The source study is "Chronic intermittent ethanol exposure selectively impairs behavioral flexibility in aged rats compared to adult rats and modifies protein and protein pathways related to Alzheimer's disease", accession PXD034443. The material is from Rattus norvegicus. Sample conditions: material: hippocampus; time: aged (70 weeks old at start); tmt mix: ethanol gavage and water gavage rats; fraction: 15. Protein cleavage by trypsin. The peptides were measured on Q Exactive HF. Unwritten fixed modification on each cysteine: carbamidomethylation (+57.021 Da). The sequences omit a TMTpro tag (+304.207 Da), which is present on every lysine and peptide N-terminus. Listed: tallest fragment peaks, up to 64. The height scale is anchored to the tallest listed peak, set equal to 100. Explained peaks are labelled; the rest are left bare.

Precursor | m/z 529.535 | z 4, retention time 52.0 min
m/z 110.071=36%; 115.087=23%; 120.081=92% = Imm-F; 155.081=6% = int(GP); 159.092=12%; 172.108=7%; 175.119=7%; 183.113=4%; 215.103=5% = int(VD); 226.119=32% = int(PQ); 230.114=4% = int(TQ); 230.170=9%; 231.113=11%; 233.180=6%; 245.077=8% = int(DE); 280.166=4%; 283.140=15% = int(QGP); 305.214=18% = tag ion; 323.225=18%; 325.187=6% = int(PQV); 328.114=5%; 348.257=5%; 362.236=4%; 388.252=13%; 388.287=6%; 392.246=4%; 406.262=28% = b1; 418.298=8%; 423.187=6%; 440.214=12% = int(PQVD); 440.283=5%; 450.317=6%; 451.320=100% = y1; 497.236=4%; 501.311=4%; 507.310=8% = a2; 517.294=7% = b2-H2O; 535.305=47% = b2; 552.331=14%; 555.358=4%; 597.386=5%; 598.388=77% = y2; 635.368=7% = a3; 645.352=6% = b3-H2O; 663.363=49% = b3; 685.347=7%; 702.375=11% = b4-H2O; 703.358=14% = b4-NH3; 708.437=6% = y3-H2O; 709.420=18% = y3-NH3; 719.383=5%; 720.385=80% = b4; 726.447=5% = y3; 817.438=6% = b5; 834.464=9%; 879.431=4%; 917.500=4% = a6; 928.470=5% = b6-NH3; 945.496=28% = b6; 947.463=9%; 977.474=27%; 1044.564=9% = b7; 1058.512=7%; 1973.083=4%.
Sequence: TEQGPQVDETQFK (almost certain)
Modifications: only the fixed ones
Molecular formula: C80[13C]14H149N19[15N]4O31
Theoretical neutral mass: 2114.1141 Da
Bond coverage: 10 of 12
Organism: Rattus norvegicus
Measured neutral mass: 2114.111 Da